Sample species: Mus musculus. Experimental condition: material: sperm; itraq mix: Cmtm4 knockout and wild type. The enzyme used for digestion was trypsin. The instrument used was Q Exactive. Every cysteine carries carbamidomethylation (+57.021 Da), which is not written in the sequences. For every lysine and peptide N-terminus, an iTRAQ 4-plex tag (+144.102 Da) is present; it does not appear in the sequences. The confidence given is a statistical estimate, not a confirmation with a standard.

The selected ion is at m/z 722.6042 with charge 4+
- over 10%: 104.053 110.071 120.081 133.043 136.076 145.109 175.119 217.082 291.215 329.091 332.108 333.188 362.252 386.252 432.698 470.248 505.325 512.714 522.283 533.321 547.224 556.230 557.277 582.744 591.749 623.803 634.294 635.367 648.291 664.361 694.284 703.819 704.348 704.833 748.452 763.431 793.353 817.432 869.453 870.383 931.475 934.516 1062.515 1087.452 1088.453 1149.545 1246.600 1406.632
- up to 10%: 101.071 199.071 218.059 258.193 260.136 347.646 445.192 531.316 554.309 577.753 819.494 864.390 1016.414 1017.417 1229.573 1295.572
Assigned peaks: y1 +K 291.215, y2 +A 362.252, y3 +C 522.283, y4 +L 635.367, y5 +I 748.452, y6 +A 819.494, y7 +D 934.516, b1 +N[+0.9840] 260.136, b4 +HCH 694.284, b4++ 347.646, b5 +V 793.353, b6 +A 864.390, b6++ 432.698, b7++ +C 512.714, b8++ +S 556.230, b9++ +A 591.749, b10 +L 1295.572, b10++ 648.291, b11++ +I 704.833, b14++ +TDD 870.383, b8-H2O++ 547.224, b9-H2O++ 582.744, int. TD-H2O 199.071, int. TD 217.082, int. TDD 332.108, int. ITDD 445.192, imm H 110.071, imm C(cam) 133.043, cleaved tag 145.109
Leading candidate: N[+0.9840]HCHVACSALITDDLTDAILCAK, 0.99
Chemical formula: C115[13C]6H199N33[15N]2O40S3
Precursor mass error: -1.4 ppm
Explained intensity: 51%
Backbone bonds with an ion: 17 of 22
Organism: Mus musculus
Neutral mass: 2886.388 Da
Stretches of unproven order: H2-H4, T12-D14, L15-T16